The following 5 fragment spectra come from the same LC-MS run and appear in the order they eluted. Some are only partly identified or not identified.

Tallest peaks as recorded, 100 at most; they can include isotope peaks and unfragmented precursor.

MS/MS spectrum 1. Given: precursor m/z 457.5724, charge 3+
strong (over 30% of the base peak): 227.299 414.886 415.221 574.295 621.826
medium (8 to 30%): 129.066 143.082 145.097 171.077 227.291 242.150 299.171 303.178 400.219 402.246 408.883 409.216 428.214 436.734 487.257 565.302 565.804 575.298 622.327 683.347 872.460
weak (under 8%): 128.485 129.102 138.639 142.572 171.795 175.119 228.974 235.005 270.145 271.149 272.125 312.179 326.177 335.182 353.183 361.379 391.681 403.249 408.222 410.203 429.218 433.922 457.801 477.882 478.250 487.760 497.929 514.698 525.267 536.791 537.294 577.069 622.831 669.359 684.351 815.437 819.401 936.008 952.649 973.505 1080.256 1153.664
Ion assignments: 129.066 [b2], 175.119 [y1], 270.145 [P(ox)GV internal], 272.125 [TGP(ox) internal], 299.171 [GP(ox)K internal], 303.178 [y3], 400.219 [TGP(ox)K internal], 402.246 [y4], 403.249 [y4 isotope], 408.222 [y8(2+)], 414.886 [y13(3+)], 415.221 [y13(3+) isotope], 428.214 [P(ox)GVTG internal], 429.218 [P(ox)GVTG internal isotope], 436.734 [y9(2+)], 478.250 [y10-18(2+)], 487.257 [y10(2+)], 487.760 [y10(2+) isotope], 536.791 [y11(2+)], 537.294 [y11(2+) isotope], 565.302 [y12(2+)], 565.804 [y12(2+) isotope], 574.295 [y6], 575.298 [y6 isotope], 621.826 [y13(2+)], 622.327 [y13(2+) isotope], 622.831 [y13(2+) 2nd isotope], 815.437 [y8], 872.460 [y9], 973.505 [y10]
Best match: GAP(ox)GVTGP(ox)KGDVGAR
Probability: 75%

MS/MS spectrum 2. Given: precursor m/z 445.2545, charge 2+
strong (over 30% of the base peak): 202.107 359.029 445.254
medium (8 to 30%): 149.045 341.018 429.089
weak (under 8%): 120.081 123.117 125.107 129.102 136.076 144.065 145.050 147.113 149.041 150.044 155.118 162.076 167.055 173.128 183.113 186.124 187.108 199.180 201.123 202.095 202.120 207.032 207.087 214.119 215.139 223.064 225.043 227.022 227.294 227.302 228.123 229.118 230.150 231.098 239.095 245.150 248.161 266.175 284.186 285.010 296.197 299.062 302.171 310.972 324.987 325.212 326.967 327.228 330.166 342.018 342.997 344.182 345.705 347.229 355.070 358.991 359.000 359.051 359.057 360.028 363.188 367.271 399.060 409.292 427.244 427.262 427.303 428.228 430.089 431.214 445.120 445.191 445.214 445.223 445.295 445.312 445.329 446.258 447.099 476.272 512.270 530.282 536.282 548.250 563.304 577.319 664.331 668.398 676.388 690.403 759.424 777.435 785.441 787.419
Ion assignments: no assignments
Best match: none found

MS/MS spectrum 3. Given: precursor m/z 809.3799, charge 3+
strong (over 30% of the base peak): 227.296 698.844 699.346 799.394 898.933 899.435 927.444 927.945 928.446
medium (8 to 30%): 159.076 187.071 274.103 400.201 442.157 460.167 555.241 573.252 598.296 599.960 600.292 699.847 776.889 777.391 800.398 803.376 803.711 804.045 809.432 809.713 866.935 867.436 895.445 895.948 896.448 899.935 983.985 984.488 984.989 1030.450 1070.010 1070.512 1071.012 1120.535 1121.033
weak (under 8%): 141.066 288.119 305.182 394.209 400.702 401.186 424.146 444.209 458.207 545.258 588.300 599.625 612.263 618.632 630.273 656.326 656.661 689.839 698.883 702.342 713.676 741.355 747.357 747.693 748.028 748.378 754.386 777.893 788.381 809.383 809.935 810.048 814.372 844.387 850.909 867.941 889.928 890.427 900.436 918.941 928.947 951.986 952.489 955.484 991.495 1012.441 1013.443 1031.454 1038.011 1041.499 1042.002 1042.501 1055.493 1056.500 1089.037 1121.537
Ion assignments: 159.076 [a2], 187.071 [b2], 274.103 [TGD internal], 288.119 [b3], 305.182 [y3], 400.201 [y9(2+)], 400.702 [y9(2+) isotope], 401.186 [PM(ox)GV internal], 442.157 [b5-18], 460.167 [b5], 545.258 [a6], 555.241 [b6-18], 573.252 [b6], 588.300 [y6], 598.296 [P(ox)GRDGV internal], 612.263 [b7-18], 630.273 [b7], 689.839 [y15-18(2+)], 698.844 [y15(2+)], 699.346 [y15(2+) isotope], 699.847 [y15(2+) 2nd isotope], 702.342 [y8], 713.676 [y23(3+)], 747.357 [y24(3+)], 747.693 [y24(3+) isotope], 748.028 [y24(3+) 2nd isotope], 748.378 [y16(2+)], 776.889 [y17(2+)], 777.391 [y17(2+) isotope], 777.893 [y17(2+) 2nd isotope], 799.394 [y9], 800.398 [y9 isotope], 803.376 [p-18(3+)], 803.711 [p-18(3+) isotope], 804.045 [p-18(3+) 2nd isotope], 809.383 [p(3+)], 814.372 [b17(2+)], 866.935 [y19-64(2+)], 867.436 [y19-64(2+) isotope], 867.941 [y19-64(2+) 2nd isotope], 889.928 [y19-18(2+)], 890.427 [y19-18(2+) isotope], 895.445 [y20-64(2+)], 895.948 [y20-64(2+) isotope], 896.448 [y20-64(2+) 2nd isotope], 898.933 [y19(2+)], 899.435 [y19(2+) isotope], 899.935 [y19(2+) 2nd isotope], 900.436 [y19(2+) 3rd isotope], 927.444 [y20(2+)], 927.945 [y20(2+) isotope], 928.446 [y20(2+) 2nd isotope], 928.947 [y20(2+) 3rd isotope], 951.986 [y21-64(2+)], 952.489 [y21-64(2+) isotope], 955.484 [y11], 983.985 [y21(2+)], 984.488 [y21(2+) isotope], 984.989 [y21(2+) 2nd isotope], 1012.441 [b11-18], 1013.443 [b11-18 isotope], 1030.450 [b11], 1031.454 [b11 isotope], 1038.011 [y23-64(2+)], 1041.499 [y22(2+)], 1042.002 [y22(2+) isotope], 1042.501 [y22(2+) 2nd isotope], 1070.010 [y23(2+)], 1070.512 [y12], 1120.535 [y24(2+)], 1121.033 [y24(2+) isotope], 1121.537 [y24(2+) 2nd isotope]
Best match: GETGDLGPM(ox)GVP(ox)GRDGVPGGPGETGK
Probability: 55%
Alternative assignments: GETGDLGP(ox)MGVP(ox)GRDGVPGGPGETGK 20%
The site of the modification is ambiguous.

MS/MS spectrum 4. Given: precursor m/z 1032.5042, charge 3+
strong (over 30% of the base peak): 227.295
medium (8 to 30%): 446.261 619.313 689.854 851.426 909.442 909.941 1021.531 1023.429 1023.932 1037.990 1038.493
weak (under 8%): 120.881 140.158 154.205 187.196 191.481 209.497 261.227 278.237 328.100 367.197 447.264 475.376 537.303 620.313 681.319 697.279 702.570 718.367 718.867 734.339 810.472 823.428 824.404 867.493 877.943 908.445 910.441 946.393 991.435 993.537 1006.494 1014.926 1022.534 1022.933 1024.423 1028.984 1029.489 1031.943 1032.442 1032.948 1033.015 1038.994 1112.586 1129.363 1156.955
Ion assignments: 367.197 [P(ox)GPV internal], 537.303 [b6], 689.854 [y14(2+)], 718.367 [y15(2+)], 718.867 [y15(2+) isotope], 810.472 [y8], 823.428 [a9], 824.404 [y17(2+)], 851.426 [b9], 867.493 [y9], 908.445 [b10], 909.442 [y19(2+)], 909.941 [y19(2+) isotope], 910.441 [y19(2+) 2nd isotope], 993.537 [a11], 1021.531 [b11], 1022.534 [b11 isotope], 1028.984 [y22-18(2+)], 1029.489 [y22-18(2+) isotope], 1037.990 [y22(2+)], 1038.493 [y22(2+) isotope], 1038.994 [y22(2+) 2nd isotope]
Best match: GIP(ox)GPVGEQGLP(ox)GSP(ox)GPDGPP(ox)GPM(ox)GP(ox)P(ox)GLPGLK
Probability: 15%
Alternative assignments: GIP(ox)GPVGEQGLP(ox)GSP(ox)GPDGP(ox)PGPM(ox)GPP(ox)GLP(ox)GLK 15%
The site of the modification is ambiguous.

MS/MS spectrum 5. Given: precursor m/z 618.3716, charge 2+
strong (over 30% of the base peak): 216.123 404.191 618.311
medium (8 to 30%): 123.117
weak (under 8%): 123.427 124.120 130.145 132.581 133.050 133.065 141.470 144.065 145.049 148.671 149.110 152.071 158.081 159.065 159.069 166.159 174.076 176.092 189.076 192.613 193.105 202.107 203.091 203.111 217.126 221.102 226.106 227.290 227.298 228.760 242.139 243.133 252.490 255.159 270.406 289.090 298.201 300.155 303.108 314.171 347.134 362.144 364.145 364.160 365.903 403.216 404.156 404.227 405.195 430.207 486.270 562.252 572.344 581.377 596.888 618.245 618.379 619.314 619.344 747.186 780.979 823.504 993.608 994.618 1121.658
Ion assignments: no assignments
Best match: unassigned

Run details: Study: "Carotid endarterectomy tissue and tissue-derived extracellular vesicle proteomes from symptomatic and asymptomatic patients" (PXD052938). The material is from Homo sapiens. Enzyme: trypsin. Fragmentation by HCD; spectra measured on Orbitrap Exploris 480.